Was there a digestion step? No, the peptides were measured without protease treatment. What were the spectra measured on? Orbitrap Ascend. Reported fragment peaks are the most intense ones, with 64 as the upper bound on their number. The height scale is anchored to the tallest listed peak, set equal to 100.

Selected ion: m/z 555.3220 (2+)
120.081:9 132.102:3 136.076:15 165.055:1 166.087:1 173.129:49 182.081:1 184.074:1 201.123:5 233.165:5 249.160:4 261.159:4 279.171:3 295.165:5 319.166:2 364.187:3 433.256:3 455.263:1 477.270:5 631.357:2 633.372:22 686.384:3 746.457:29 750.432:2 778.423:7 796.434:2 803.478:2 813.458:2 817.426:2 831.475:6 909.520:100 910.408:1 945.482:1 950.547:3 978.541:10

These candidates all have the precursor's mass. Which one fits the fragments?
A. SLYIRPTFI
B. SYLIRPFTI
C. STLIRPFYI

A fits best. Per candidate, the matched b and y ions number 11 for A, 6 for B and 3 for C.

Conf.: 0.99
Labelled peaks:
immonium F	120.081
y1	132.102
immonium Y	136.076
a2	173.129
b2	201.123
y2-H2O	261.159
y2	279.171
b3	364.187
YIR internal	433.256
y7 2+	455.263
b4	477.270
b5	633.372
y6	746.457
a7	803.478
b7-H2O	813.458
b7	831.475
y7	909.520
a8	950.547
b8	978.541